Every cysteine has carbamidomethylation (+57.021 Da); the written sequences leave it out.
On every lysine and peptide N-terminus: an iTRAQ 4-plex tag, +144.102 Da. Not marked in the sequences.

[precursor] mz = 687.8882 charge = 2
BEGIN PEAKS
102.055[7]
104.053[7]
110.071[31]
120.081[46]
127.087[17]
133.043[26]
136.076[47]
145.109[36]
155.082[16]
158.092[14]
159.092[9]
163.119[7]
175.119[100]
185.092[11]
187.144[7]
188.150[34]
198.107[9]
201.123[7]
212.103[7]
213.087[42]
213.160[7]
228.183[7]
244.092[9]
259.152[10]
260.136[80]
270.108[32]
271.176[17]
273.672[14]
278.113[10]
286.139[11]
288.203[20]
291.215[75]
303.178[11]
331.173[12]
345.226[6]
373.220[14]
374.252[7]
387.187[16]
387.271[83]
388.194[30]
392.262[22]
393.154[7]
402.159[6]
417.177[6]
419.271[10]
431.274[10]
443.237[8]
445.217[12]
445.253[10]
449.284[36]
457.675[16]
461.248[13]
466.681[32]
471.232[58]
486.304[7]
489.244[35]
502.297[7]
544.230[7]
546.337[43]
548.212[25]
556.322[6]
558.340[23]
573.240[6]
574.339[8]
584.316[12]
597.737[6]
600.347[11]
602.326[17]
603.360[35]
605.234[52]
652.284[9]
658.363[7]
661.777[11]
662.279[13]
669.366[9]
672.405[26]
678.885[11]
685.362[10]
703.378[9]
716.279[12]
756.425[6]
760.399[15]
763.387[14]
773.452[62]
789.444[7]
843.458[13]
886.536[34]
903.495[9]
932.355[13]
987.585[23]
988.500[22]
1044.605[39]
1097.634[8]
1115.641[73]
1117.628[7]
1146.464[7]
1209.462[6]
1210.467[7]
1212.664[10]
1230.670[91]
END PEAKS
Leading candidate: DAGTITGLN[+0.9840]VLR - very strong
Bonds covered: 11 of 11
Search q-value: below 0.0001
What each peak is:
m/z 145.109: cleaved tag
m/z 158.092: y1-NH3
m/z 175.119: y1
m/z 213.160: internal VL
m/z 260.136: b1
m/z 271.176: y2-NH3
m/z 286.139: internal GLN[+0.9840]
m/z 288.203: y2
m/z 303.178: a2
m/z 331.173: b2
m/z 387.187: internal TGLN[+0.9840]
m/z 387.271: y3
m/z 388.194: b3
m/z 461.248: a4
m/z 471.232: b4-H2O
m/z 489.244: b4
m/z 502.297: y4
m/z 584.316: b5-H2O
m/z 602.326: b5
m/z 672.405: y6
m/z 678.885: p-H2O²⁺
m/z 685.362: b6-H2O
m/z 703.378: b6
m/z 756.425: y7-NH3
m/z 760.399: b7
m/z 773.452: y7
m/z 886.536: y8
m/z 987.585: y9
m/z 988.500: b9
m/z 1044.605: y10
m/z 1097.634: y11-H2O
m/z 1115.641: y11

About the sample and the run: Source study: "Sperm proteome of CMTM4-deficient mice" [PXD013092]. Sample origin: Mus musculus. Recorded for this sample: material: sperm; itraq mix: Cmtm4 knockout and wild type. Digestion: trypsin. Recorded on Q Exactive.